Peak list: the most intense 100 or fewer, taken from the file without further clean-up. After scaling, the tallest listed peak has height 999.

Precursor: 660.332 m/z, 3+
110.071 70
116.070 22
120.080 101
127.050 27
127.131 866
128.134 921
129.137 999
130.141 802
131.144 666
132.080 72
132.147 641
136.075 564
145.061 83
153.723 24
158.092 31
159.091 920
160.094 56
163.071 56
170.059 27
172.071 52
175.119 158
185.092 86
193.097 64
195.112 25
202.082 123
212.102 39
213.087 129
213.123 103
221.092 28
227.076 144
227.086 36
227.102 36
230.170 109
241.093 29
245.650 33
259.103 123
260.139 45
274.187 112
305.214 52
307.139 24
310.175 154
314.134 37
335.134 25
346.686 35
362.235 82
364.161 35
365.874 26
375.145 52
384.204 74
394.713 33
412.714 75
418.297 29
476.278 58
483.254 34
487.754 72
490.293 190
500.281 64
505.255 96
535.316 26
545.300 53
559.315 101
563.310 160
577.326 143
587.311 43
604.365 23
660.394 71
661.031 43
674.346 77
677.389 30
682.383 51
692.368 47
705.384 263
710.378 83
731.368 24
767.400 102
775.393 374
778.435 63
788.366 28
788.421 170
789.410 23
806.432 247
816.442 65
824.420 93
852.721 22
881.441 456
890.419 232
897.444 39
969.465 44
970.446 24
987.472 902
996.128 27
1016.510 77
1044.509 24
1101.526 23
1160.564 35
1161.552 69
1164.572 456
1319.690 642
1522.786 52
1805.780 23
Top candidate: (+304.21)-GQSQTWPDTSSPEVR
Confidence in the match: 0.99
Mods: a TMTpro tag on the N-terminus | Explained intensity: 63% | Backbone bonds with an ion: 13 of 14 | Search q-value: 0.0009 | Protein match: Serine/arginine repetitive matrix 2 (Srrm2, A0A8I6A2Y2) | Location: 1030-1044 | Neutral mass: 1977.974 Da | Residues the ladder does not order: P12-E13
Explained peaks: reporter = 127.131, reporter = 128.134, reporter = 129.137, reporter = 130.141, reporter = 131.144, reporter = 132.147, y1-NH3+ = 158.092, immonium W = 159.091, immonium W isotope = 160.094, y1+ = 175.119, int(SP) = 185.092, int(PD) = 213.087, int(PE) = 227.102, y2+ = 274.187, whole tag = 305.214, int(PDT) = 314.134, b1+ = 362.235, y4-NH3+ = 483.254, b2+ = 490.293, y4+ = 500.281, b3-H2O+ = 559.315, b3+ = 577.326, y5+ = 587.311, y6+ = 674.346, a4+ = 677.389, b4+ = 705.384, y7+ = 775.393, a5+ = 778.435, b5-H2O+ = 788.421, b5-NH3+ = 789.410, b5+ = 806.432, y8+ = 890.419, y9-H2O+ = 969.465, y9-NH3+ = 970.446, y9+ = 987.472

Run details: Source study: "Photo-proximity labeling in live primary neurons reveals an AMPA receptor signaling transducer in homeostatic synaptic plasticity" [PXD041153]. The biological material was derived from Rattus norvegicus. Sample details: material: primary neurons. Peptides were produced with trypsin as the protease. Mass spectrometer used: Orbitrap Exploris 480. Multiply charged fragments may be listed at their singly charged m/z, since the data were charge-deconvoluted.